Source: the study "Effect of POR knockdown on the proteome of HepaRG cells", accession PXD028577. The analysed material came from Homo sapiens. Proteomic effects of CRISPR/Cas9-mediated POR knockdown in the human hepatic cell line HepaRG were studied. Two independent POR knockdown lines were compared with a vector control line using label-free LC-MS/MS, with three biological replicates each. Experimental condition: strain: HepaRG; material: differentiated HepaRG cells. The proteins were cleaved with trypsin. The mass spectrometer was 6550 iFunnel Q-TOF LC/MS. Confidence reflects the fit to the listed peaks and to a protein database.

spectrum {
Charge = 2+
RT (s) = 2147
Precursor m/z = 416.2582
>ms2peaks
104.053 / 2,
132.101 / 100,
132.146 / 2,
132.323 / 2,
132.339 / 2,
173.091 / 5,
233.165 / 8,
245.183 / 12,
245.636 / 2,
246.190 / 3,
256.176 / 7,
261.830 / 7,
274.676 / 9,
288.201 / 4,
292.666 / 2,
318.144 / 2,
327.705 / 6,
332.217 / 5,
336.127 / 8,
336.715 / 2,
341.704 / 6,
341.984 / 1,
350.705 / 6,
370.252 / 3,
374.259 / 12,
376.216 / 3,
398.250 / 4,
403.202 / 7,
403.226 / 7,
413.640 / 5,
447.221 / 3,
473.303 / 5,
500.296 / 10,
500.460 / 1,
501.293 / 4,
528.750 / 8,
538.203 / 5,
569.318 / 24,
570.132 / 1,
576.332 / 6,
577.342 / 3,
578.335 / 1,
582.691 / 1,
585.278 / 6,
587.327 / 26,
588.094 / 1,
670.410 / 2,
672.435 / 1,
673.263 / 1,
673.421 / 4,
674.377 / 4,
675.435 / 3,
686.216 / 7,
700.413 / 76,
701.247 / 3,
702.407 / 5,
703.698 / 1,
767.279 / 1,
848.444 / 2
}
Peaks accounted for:
- 132.101: y1
- 245.183: y2
- 256.176: b2
- 332.217: y3
- 341.704: b6-H2O 2+
- 350.705: b6 2+
- 500.296: b4
- 569.318: b5-H2O
- 576.332: y5
- 587.327: b5
- 700.413: b6
Top candidate: RVPFSLL
Chance of being right: 0.75
Could also be: anything else 0.25
Neutral mass: 830.502 Da